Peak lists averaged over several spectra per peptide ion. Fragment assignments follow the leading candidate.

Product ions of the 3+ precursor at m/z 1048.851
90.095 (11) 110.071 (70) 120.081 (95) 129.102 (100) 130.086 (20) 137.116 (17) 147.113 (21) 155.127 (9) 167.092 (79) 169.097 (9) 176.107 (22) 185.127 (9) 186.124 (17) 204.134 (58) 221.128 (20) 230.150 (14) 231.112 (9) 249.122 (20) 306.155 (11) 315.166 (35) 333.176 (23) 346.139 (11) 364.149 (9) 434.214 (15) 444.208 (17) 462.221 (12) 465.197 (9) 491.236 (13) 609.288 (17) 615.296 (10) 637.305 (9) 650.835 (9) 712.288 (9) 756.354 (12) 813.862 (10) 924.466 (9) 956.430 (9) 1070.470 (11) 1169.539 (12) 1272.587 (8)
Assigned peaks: 147.113 is y1 | 204.134 is y2 | 333.176 is y3 | 167.092 is y3²⁺ | 462.221 is y4 | 609.288 is y5 | 756.354 is y6 | 956.430 is y8 | 1070.470 is y9 | 1169.539 is y10 | 249.122 is b2 | 364.149 is b3 | 465.197 is b4 | 615.296 is b10²⁺ | 924.466 is b16²⁺ | 129.102 is y1-H2O | 130.086 is y1-NH3 | 186.124 is y2-H2O | 315.166 is y3-H2O | 444.208 is y4-H2O | 231.112 is b2-H2O | 346.139 is b3-H2O | 221.128 is a2 | 169.097 is int. PA | 230.150 is int. TK | 306.155 is int. PAH | 434.214 is int. PAHQ | 110.071 is Imm-H | 120.081 is Imm-F
Interpretation: FTDTKGKEQH[Carbamidomethyl]VTIPAHQVNAEFFEEGK, very weak; FTDTK[Carbamidomethyl]GKEQHVTIPAHQVNAEFFEEGK, very weak; FTDTKGK[Carbamidomethyl]EQHVTIPAHQVNAEFFEEGK, very weak; FTDTKGKEQHVTIPAH[Carbamidomethyl]QVNAEFFEEGK, very weak
Localization is not certain.
Source protein: Glutamine synthetase (glnA, P0A9C5) | Taxon: Escherichia coli

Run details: Derived from Escherichia coli. MS2 fragmentation method: HCD.